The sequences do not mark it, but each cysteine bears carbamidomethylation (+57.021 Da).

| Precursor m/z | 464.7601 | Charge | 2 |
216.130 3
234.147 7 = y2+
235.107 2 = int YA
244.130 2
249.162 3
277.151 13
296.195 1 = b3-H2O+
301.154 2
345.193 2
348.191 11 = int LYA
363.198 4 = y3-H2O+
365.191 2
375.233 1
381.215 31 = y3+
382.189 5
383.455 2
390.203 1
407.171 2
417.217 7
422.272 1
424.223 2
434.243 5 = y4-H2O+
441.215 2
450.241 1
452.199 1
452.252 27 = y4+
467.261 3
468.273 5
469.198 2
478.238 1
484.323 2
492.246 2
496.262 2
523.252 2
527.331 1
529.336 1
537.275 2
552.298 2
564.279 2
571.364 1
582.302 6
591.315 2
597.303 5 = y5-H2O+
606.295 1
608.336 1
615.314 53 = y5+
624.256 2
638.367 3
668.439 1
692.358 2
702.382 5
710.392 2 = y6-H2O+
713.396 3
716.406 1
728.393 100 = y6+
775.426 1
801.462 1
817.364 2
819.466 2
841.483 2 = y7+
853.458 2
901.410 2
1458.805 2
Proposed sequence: SLLYAFSK
Confidence in the match: 99%
Modifications: none; Chemical formula: C45H69N9O12; Calculated monoisotopic mass: 927.5066 Da; Error: -1.0 ppm; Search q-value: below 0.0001; Species: Flavobacterium johnsoniae

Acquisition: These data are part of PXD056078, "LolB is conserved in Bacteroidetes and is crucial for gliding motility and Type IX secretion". Origin (species): Flavobacterium johnsoniae. Cleavage enzyme: trypsin. Instrument of acquisition: timsTOF Pro.